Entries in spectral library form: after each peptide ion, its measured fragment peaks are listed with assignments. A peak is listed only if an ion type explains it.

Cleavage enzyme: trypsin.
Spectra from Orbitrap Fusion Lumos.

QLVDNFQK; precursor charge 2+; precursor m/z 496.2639
750.38: 100.0 = y6
651.31: 98.1 = y5
147.11: 52.3 = y1
214.15: 49.1 = a2
552.28: 47.6 = b5-H2O
536.28: 44.9 = y4
129.10: 40.5 = y1-H2O
699.34: 35.8 = b6-H2O
275.17: 33.1 = y2
258.15: 28.1 = y2-NH3
130.09: 27.7 = y1-NH3
224.14: 23.2 = b2-H2O
827.41: 22.8 = b7-H2O
120.08: 22.3 = imm(F)
422.24: 20.0 = y3
634.28: 18.3 = y5-NH3
438.23: 18.3 = b4-H2O
101.07: 16.4 = a1
225.12: 12.6 = b2-NH3
329.15: 12.5 = internal VDN
257.16: 11.8 = y2-H2O
377.15: 10.9 = internal DNF
519.26: 9.7 = y4-NH3
ID confidence: confident, 99%

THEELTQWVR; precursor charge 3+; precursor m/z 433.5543
460.27: 100.0 = y3
497.20: 82.6 = b4
588.33: 58.4 = y4
571.30: 55.6 = y4-NH3
239.11: 49.7 = b2
175.12: 46.7 = y1
368.16: 38.2 = b3
274.19: 27.0 = y2
610.29: 26.4 = b5
570.32: 19.6 = y4-H2O
693.32: 15.5 = b6-H2O
443.24: 15.5 = y3-NH3
582.29: 14.9 = a5
689.37: 13.9 = y5
469.20: 9.0 = a4
592.27: 9.0 = b5-H2O
711.33: 8.2 = b6
257.16: 7.9 = y2-NH3
479.19: 7.0 = b4-H2O
158.09: 6.4 = y1-NH3
378.14: 6.3 = internal HEE-H2O
267.11: 6.2 = internal HE
396.15: 5.7 = internal HEE
243.13: 5.5 = internal EL
350.15: 4.9 = b3-H2O
ID confidence: confident, 99%

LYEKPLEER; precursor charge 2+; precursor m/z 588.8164
643.34: 100.0 = y5
900.48: 45.6 = y7
771.44: 34.2 = y6
1063.54: 27.1 = y8
249.16: 26.7 = a2
240.13: 18.6 = internal EK-H2O
136.08: 14.2 = imm(Y)
304.16: 13.7 = y2
277.15: 13.4 = b2
175.12: 11.0 = y1
882.47: 8.6 = y7-H2O
546.29: 7.4 = y4
258.14: 4.2 = internal EK
433.20: 4.2 = y3
626.32: 4.1 = y5-NH3
293.11: 3.4 = internal YE
883.46: 3.2 = y7-NH3
406.20: 2.6 = b3
340.19: 2.3 = internal PLE
265.12: 2.0 = internal YE-CO
450.74: 2.0 = y7(2+)
211.14: 2.0 = internal PL
183.15: 1.7 = internal PL-CO
ID confidence: confident, 99%

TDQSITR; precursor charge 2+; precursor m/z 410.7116
604.34: 100.0 = y5
175.12: 69.0 = y1
476.28: 52.8 = y4
719.37: 29.3 = y6
587.32: 26.2 = y5-NH3
586.33: 24.3 = y5-H2O
217.08: 22.3 = b2
101.07: 20.0 = imm(Q)
189.09: 19.2 = a2
276.17: 18.8 = y2
389.25: 17.0 = y3
702.35: 10.3 = y6-NH3
112.09: 6.6 = imm(R-NH3)
199.07: 5.9 = b2-H2O
ID confidence: confident, 98%